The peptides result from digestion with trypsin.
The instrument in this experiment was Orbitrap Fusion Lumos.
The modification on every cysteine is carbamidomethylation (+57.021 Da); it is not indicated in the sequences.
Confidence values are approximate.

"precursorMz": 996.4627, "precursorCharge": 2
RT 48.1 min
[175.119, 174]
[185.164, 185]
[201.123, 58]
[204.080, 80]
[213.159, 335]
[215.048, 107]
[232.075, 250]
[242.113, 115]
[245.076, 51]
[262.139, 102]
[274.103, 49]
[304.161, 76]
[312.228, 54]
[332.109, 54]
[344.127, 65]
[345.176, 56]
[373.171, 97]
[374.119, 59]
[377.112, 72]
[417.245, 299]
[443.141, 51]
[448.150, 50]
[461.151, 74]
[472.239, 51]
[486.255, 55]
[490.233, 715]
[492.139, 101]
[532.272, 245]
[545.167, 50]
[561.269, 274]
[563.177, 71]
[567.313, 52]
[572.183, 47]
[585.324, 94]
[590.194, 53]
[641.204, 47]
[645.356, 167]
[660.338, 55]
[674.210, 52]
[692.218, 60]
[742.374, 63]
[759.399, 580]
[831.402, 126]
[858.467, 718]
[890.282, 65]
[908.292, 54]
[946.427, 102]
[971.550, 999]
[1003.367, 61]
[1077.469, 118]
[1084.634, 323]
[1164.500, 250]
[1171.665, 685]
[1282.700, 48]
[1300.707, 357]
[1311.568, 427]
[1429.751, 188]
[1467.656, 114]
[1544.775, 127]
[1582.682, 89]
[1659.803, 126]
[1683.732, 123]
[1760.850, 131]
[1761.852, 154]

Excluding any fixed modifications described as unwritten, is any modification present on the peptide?
No, none to report.

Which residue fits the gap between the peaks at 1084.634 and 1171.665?
Here the gap is 87.031, a match for serine (S) with its residue mass of 87.032.

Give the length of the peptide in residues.
Residue count: 17.

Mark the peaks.
y_1 at 175.119, y_2 at 304.161, y_3 at 417.245, y_4 at 532.272, y_5 at 645.356, y_6 at 759.399, y_7 at 858.467, y_8 at 971.550, y_9 at 1084.634, y_10 at 1171.665, y_11 at 1300.707, y_12 at 1429.751, y_13 at 1544.775, y_14 at 1659.803, y_15 at 1760.850, b_2 at 232.075, b_4 at 448.150, b_5 at 563.177, b_6 at 692.218, b_8 at 908.292, y_6-NH3 at 742.374, y_11-H2O at 1282.700, b_5-H2O at 545.167, b_6-H2O at 674.210, b_8-H2O at 890.282, b_9-H2O at 1003.367, a_2 at 204.080, int. IV-CO at 185.164, int. SI at 201.123, int. IV at 213.159, int. DE at 245.076, int. TDD at 332.109, int. DEE at 374.119, int. CTD at 377.112, int. TDDE at 461.151, int. CTDD at 492.139, y_15 13C at 1761.852

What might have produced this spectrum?
ACTDDEESIIVNIDLER
ID confidence: 99%

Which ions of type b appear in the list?
b2, b4, b5, b6 and b8.

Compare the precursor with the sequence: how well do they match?
Calc. m/z 996.4650, error -2.3 ppm.

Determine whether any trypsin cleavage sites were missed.
No site was missed.

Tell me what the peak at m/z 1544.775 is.
m/z 1544.775 is assigned as y_13, that is, the last 13 residues (DEESIIVNIDLER), charge 1+.